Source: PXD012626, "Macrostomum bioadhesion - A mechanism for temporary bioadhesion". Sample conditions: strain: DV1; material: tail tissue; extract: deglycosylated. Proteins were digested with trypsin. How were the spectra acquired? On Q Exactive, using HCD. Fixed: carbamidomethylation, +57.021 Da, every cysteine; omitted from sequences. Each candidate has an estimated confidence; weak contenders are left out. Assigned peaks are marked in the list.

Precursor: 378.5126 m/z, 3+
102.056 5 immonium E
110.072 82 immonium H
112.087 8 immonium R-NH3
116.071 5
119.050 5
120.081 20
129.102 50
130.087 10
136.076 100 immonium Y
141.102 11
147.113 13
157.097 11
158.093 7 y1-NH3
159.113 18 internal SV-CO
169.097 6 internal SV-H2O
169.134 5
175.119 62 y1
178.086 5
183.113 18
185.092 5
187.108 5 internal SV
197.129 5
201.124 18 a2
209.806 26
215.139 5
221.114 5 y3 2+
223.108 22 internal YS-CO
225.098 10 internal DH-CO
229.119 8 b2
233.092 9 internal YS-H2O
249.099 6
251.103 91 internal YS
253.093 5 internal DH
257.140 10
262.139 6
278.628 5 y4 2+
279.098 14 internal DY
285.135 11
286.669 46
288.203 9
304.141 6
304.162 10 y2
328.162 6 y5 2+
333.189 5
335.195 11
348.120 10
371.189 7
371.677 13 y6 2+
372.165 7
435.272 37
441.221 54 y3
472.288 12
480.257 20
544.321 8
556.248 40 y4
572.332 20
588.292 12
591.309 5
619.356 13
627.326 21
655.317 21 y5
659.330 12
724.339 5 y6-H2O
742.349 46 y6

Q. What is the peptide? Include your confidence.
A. LDYSVDHER
Match probability: 0.99
Alternatives: none found

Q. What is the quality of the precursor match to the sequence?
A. Theoretical m/z = 378.5122, thus error = +0.9 ppm.

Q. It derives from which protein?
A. Peptidase_M3 domain-containing protein (A0A1I8IUL6), residues 374 to 382 (shared; other genes: 8).

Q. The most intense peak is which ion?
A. The signal at m/z 136.076 is annotated immonium Y: the immonium ion of tyrosine.

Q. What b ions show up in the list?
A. b2.